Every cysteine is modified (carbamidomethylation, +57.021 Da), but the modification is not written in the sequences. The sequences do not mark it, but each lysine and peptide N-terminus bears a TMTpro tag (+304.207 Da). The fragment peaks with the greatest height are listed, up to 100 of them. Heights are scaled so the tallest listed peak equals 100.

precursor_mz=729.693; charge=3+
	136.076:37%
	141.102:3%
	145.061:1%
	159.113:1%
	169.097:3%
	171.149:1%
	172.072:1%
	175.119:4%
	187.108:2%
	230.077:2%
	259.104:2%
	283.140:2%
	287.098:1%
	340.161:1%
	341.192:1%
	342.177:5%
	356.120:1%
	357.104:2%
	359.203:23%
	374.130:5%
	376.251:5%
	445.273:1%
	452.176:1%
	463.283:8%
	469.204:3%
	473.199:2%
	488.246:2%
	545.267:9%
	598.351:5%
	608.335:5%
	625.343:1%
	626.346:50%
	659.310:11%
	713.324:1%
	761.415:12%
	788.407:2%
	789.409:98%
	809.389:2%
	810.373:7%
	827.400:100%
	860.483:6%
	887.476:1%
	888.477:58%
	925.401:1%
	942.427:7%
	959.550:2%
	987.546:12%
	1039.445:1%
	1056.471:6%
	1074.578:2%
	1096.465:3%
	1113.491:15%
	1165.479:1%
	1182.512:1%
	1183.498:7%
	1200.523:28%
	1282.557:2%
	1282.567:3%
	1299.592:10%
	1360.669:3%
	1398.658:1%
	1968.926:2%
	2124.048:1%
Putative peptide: ASYYVVSGNDPANGEPSR (prob. 0.99)
Mods: only the fixed ones
Explained intensity: 97%
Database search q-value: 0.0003
Observed mass: 2186.057 Da
Residues whose order the peaks leave open: P11-A12, P16-S17
Explained peaks:
175.119: y1
359.203: y3
488.246: y4
545.267: y5
659.310: y6
827.400: y8
942.427: y9
1056.471: y10
1113.491: y11
1200.523: y12
1299.592: y13
1398.658: y14
376.251: b1
463.283: b2
626.346: b3
789.409: b4
888.477: b5
987.546: b6
1074.578: b7
1360.669: b10
341.192: y3-H2O
342.177: y3-NH3
713.324: y7-NH3
809.389: y8-H2O
810.373: y8-NH3
925.401: y9-NH3
1039.445: y10-NH3
1096.465: y11-NH3
1182.512: y12-H2O
1183.498: y12-NH3
1282.567: y13-NH3
445.273: b2-H2O
608.335: b3-H2O
598.351: a3
761.415: a4
860.483: a5
959.550: a6
141.102: internal PA-CO
145.061: internal SG
159.113: internal VS-CO
169.097: internal PA
172.072: internal GN
187.108: internal VS
230.077: internal ND
259.104: internal SGN
283.140: internal PAN
287.098: internal GND
340.161: internal PANG
374.130: internal SGND
469.204: internal PANGE
136.076: imm. Y

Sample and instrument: The analysed material came from Rattus norvegicus. Experimental condition: material: hippocampus; time: young adult (8 weeks old at start); tmt mix: ethanol gavage and water gavage rats; fraction: 20. Proteolysis: trypsin. Which instrument? Q Exactive HF.